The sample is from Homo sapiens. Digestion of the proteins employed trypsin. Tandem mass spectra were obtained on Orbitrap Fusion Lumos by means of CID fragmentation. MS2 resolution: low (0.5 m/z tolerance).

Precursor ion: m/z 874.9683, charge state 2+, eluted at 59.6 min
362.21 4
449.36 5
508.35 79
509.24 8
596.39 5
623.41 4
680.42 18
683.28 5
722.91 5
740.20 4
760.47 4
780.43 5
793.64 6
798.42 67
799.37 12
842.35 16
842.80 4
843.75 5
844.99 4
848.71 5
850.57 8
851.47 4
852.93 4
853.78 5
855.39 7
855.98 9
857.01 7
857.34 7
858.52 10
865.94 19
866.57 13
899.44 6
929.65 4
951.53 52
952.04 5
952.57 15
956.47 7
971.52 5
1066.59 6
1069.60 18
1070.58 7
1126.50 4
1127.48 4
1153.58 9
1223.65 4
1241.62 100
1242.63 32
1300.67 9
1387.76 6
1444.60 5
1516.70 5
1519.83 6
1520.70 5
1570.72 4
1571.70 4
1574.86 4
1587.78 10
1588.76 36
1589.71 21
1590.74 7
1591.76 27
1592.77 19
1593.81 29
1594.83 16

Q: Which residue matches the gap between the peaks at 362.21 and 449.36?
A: That is a gap of 87.15, so it matches serine (S) (residue mass 87.03).

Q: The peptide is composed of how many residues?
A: Residue count: 12.

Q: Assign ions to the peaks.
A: 508.35 is y2+ +GK(tmtpro), 623.41 is y3+ +D, 680.42 is y4+ +G, 793.64 is y5+ +L, 850.57 is y6+ +G, 951.53 is y7+ +T, 1066.59 is y8+ +D, 1153.58 is y9+ +S, 1300.67 is y10+ +F, 1387.76 is y11+ +S, 362.21 is b1+ +(tmtpro)-G, 449.36 is b2+ +S, 596.39 is b3+ +F, 683.28 is b4+ +S, 798.42 is b5+ +D, 899.44 is b6+ +T, 956.47 is b7+ +G, 1069.60 is b8+ +L, 1126.50 is b9+ +G, 1241.62 is b10+ +D, 780.43 is b5-H2O+, 1223.65 is b10-H2O+, 865.94 is parent-H2O++, 509.24 is y2+ M+1, 799.37 is b5+ M+1, 851.47 is y6+ M+1, 1070.58 is b8+ M+1, 1242.63 is b10+ M+1

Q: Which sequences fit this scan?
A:
1) (tmtpro)-GSFSDTGLGDGK(tmtpro) [99%]

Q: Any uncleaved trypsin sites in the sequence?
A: None.

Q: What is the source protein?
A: Thyroid hormone receptor-associated protein 3 (THRAP3, Q9Y2W1), residues 376 to 387.